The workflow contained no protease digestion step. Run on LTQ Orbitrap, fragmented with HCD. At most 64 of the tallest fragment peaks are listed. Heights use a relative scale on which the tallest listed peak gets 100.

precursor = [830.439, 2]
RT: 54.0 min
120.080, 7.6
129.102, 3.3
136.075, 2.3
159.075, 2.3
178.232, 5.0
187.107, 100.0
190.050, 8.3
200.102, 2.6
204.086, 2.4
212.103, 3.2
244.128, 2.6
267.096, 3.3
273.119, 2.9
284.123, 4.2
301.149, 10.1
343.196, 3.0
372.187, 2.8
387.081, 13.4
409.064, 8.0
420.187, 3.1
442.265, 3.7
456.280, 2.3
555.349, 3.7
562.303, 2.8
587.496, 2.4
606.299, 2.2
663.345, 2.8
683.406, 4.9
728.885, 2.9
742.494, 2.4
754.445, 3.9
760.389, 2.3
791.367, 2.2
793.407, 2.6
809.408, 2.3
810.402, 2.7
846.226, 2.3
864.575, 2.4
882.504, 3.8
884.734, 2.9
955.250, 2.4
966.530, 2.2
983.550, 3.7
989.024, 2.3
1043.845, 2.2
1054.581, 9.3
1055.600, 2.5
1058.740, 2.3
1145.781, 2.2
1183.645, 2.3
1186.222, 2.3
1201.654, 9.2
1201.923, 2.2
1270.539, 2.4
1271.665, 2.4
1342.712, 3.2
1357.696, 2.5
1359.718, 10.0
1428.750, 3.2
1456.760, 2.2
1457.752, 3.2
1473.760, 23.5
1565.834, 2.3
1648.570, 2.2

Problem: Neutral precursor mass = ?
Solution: The m/z less the proton mass (1.00728), all multiplied by 2, is 1658.863 Da.

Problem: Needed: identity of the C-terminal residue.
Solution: Alanine, A.

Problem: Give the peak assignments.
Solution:
187.107  y2
301.149  y3
372.187  y4
343.196  b3
442.265  b4
555.349  b5
683.406  b6
754.445  b7
882.504  b8
983.550  b9
1054.581  b10
1201.654  b11
1359.718  b13
1473.760  b14
284.123  y3-NH3
1428.750  y14-NH3
966.530  b9-NH3
1183.645  b11-H2O
1271.665  b12-NH3
159.075  SA internal
200.102  QA internal
212.103  NP internal
244.128  DK internal
273.119  SAN internal
420.187  FSAN internal
456.280  DKVI internal
120.080  imm F
1055.600  b10 isotope

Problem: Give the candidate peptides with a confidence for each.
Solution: VDKVIQAQTAFSANPA, 99%